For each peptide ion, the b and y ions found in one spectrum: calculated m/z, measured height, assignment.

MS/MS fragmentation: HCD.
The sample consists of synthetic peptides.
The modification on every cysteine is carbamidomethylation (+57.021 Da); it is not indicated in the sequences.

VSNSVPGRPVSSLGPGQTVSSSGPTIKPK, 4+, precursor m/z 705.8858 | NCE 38
147.113 18 y(1)
187.108 61 b(2)
244.166 91 y(2)
301.151 37 b(3)
342.226 8 y(6)++
370.737 3 y(7)++
372.261 68 y(3)
388.183 38 b(4)
414.253 5 y(8)++
457.769 6 y(9)++
485.345 8 y(4)
487.251 9 b(5)
495.275 3 y(15)+++
501.285 11 y(10)++
550.819 6 y(11)++
584.304 10 b(6)
584.309 10 b(12)++
586.392 3 y(5)
601.343 5 y(12)++
683.445 22 y(6)
693.883 3 y(14)++
740.466 27 y(7)
742.409 13 y(15)++
770.920 5 y(16)++
827.499 30 y(8)
894.479 6 b(9)
914.531 32 y(9)
1001.563 100 y(10)
1100.631 29 y(11)
1167.642 17 y(24)++
1201.679 28 y(12)
1329.737 5 y(13)
1386.759 5 y(14)

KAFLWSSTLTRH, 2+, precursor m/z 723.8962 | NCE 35
156.077 76 y(1)
200.139 14 b(2)
312.178 9 y(2)
347.208 19 b(3)
413.226 7 y(3)
460.292 20 b(4)
494.254 8 y(8)++
526.310 7 y(4)
624.330 4 y(10)++
627.357 7 y(5)
646.362 17 b(11)++
646.371 17 b(5)
714.389 27 y(6)
801.421 87 y(7)
987.501 100 y(8)
1100.585 36 y(9)
1247.653 25 y(10)
1318.690 16 y(11)

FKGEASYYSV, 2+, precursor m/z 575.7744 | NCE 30
118.086 28 y(1)
205.118 100 y(2)
276.171 9 b(2)
310.656 1 b(6)++
333.192 1 b(3)
368.182 8 y(3)
392.187 2 b(7)++
462.235 4 b(4)
473.719 1 b(8)++
517.235 5 b(9)++
531.245 1 y(4)
533.272 6 b(5)
618.277 1 y(5)
620.304 10 b(6)
689.314 2 y(6)
783.367 36 b(7)
818.357 1 y(7)
875.378 1 y(8)
946.430 26 b(8)
1003.473 1 y(9)
1033.463 10 b(9)

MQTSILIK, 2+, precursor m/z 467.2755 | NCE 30
147.113 21 y(1)
260.106 31 b(2)
260.197 20 y(2)
361.154 4 b(3)
373.281 19 y(3)
401.755 2 y(7)++
486.365 6 y(4)
561.270 1 b(5)
573.397 16 y(5)
674.445 100 y(6)
802.503 30 y(7)

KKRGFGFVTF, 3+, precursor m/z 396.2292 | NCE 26
129.102 11 b(2)++
166.086 92 y(1)
267.134 21 y(2)
337.708 1 b(6)++
411.243 33 b(7)++
460.777 100 b(8)++
511.301 92 b(9)++
617.388 1 b(5)
674.410 2 b(6)
821.478 11 b(7)
920.547 4 b(8)

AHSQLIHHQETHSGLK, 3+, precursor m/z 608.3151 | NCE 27
147.113 2 y(1)
209.103 34 b(2)
518.762 15 y(9)++
526.773 3 b(9)++
587.292 4 y(10)++
764.405 12 y(13)++
771.400 4 y(7)
782.374 4 b(14)++
787.421 3 b(7)
807.921 100 y(14)++
899.458 3 y(8)

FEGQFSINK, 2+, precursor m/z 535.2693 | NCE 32
147.113 8 y(1)
261.156 38 y(2)
277.118 52 b(2)
334.140 6 b(3)
368.703 1 y(6)++
374.240 13 y(3)
397.214 1 y(7)++
461.272 26 y(4)
462.198 4 b(4)
608.340 31 y(5)
696.299 1 b(6)
736.399 5 y(6)
793.420 100 y(7)
809.383 1 b(7)
922.463 24 y(8)

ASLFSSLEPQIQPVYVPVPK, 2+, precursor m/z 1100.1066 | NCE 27
147.113 3 y(1)
244.166 73 y(2)
272.160 17 b(3)
419.229 14 b(4)
440.287 100 y(4)
539.355 33 y(5)
702.419 15 y(6)
706.377 8 b(7)
835.420 9 b(8)
898.540 47 y(8)
1026.598 10 y(9)
1301.674 14 b(12)
1364.794 9 y(12)
1493.836 16 y(13)

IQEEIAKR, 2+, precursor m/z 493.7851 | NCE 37
175.119 27 y(1)
242.150 21 b(2)
244.171 1 y(4)++
303.214 6 y(2)
308.692 2 y(5)++
371.193 4 b(3)
373.214 1 y(6)++
374.251 21 y(3)
437.243 4 y(7)++
487.335 23 y(4)
500.235 2 b(4)
616.378 32 y(5)
745.420 100 y(6)
873.479 24 y(7)

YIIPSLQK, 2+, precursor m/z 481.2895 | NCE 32
147.113 3 y(1)
275.171 12 y(2)
277.155 64 b(2)
286.674 9 y(5)++
343.216 2 y(6)++
388.255 9 y(3)
390.239 1 b(3)
475.287 10 y(4)
572.340 100 y(5)
574.324 3 b(5)
685.424 53 y(6)
798.508 4 y(7)

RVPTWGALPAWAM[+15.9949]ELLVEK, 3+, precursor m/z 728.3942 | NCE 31
147.113 10 y(1)
256.177 4 b(2)
276.155 14 y(2)
320.682 1 b(5)++
349.193 14 b(6)++
375.224 14 y(3)
384.711 11 b(7)++
439.239 2 y(7)++
441.253 7 b(8)++
454.277 3 b(4)
474.757 1 y(8)++
488.308 12 y(4)
489.780 5 b(9)++
525.298 1 b(10)++
567.797 8 y(9)++
601.392 7 y(5)
603.315 2 y(10)++
618.338 4 b(11)++
640.357 3 b(5)
651.842 54 y(11)++
653.856 3 b(12)++
697.378 34 b(6)
708.384 4 y(12)++
727.374 2 b(13)++
730.435 9 y(6)
768.415 100 b(7)
791.895 3 b(14)++
848.437 3 b(15)++
865.453 2 y(15)++
877.470 18 y(7)
881.499 92 b(8)
904.979 1 b(16)++
948.507 25 y(8)
964.503 1 y(17)++
1049.589 23 b(10)
1134.586 17 y(9)
1205.623 7 y(10)
1235.668 3 b(11)
1302.676 27 y(11)
1306.705 3 b(12)

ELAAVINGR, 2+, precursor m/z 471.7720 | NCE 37
175.119 18 y(1)
230.137 1 y(4)++
232.140 7 y(2)
243.134 22 b(2)
279.672 1 y(5)++
314.171 9 b(3)
346.183 29 y(3)
385.208 2 b(4)
459.267 93 y(4)
558.336 67 y(5)
629.373 69 y(6)
700.410 100 y(7)
813.494 3 y(8)

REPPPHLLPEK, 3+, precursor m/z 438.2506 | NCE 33
147.113 35 y(1)
187.108 2 y(3)++
192.106 2 b(3)++
240.632 33 b(4)++
276.155 5 y(2)
286.151 26 b(2)
289.158 12 b(5)++
357.688 100 b(6)++
373.208 48 y(3)
383.204 69 b(3)
414.230 72 b(7)++
417.248 3 y(7)++
465.774 3 y(8)++
470.772 34 b(8)++
480.257 6 b(4)
486.292 19 y(4)
577.309 5 b(5)
583.819 6 b(10)++
599.376 11 y(5)
714.368 7 b(6)
736.435 9 y(6)
827.452 3 b(7)
833.488 5 y(7)
940.536 4 b(8)